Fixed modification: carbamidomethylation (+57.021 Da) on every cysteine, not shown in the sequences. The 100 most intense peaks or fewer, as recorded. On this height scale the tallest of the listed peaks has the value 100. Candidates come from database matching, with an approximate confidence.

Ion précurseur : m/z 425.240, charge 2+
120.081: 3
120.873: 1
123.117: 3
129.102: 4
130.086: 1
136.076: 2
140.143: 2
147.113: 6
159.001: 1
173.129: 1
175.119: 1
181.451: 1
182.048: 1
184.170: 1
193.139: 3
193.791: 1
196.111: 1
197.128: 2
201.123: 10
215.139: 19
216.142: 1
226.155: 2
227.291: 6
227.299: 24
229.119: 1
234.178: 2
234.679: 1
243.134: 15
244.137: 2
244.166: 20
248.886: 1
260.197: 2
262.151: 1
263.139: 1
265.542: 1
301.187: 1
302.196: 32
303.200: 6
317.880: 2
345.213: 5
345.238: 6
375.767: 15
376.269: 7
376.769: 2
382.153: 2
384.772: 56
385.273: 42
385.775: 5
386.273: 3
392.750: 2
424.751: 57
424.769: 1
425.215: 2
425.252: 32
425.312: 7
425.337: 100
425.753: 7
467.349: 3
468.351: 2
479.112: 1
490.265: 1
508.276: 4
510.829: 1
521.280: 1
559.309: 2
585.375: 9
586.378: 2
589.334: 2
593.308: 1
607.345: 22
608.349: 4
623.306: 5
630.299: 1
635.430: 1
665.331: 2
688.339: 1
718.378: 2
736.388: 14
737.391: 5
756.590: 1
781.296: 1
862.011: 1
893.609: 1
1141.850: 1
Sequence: LEVYTPK 0.99
Modified residues: none; Cleavages seen: 6 of 6; Species: Homo sapiens; Termini: one end was not made by the enzyme; Order not fixed by the main ion series: none
Peak labels: 607.345 y5 | 244.166 y2 | 215.139 a2 | 243.134 b2 | 736.388 y6 | 147.113 y1 | 737.391 y6+i | 345.213 y3 | 508.276 y4 | 608.349 y5+i | 129.102 y1-18 | 589.334 y5-18 | 718.378 y6-18 | 136.076 imm(Y) | 226.155 y2-18 | 244.137 b2+i | 216.142 a2+i | 490.265 y4-18 | 130.086 y1-17

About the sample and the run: Sample source (organism): Homo sapiens. Proteins were cut into peptides with trypsin. Run on Orbitrap Exploris 480, fragmented with HCD.